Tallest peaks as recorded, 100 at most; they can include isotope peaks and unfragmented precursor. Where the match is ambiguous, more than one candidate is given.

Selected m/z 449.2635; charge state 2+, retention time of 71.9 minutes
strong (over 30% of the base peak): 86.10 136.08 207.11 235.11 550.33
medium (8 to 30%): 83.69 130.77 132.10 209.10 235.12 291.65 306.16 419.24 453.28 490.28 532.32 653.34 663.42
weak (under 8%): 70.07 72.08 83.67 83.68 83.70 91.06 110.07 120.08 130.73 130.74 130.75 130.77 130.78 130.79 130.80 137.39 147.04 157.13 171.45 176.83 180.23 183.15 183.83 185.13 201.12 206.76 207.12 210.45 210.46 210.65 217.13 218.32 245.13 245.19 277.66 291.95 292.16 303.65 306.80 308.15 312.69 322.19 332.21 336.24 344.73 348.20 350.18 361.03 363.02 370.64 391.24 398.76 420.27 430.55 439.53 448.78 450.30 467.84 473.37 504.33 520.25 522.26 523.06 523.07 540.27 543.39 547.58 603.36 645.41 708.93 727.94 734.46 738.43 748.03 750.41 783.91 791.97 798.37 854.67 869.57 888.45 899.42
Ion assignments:
132.10 → y1
245.19 → y2
453.28 → y4
550.33 → y5
663.42 → y6
332.21 → y6++
734.46 → y7
235.11 → b2
291.65 → b5++
653.34 → b6
207.11 → a2
157.13 → int AL-CO
185.13 → int AL
207.12 → int PH-CO
209.10 → int HA
235.12 → int PH
306.16 → int PHA
322.19 → int HAI
348.20 → int LPH
419.24 → int ALPH
70.07 → imm P
86.10 → imm L/I
110.07 → imm H
136.08 → imm Y
292.16 → b5++ M+1
ID: YALPHAIL, confident, 99%
Mods: none | Theoretical neutral mass: 896.5120 Da | Precursor mass error: +0.5 ppm | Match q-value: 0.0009 | Measured neutral mass: 896.512 Da

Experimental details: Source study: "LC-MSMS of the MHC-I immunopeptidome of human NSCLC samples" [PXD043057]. Species: Homo sapiens. The sample: material: lung tumor tissue; clinical group: non-small cell lung carcinoma; extract: MHC class I immunoprecipitation (W6/32), eluted peptides. No protease digestion was performed before the peptides were measured. Mass spectrometer: orbitrap.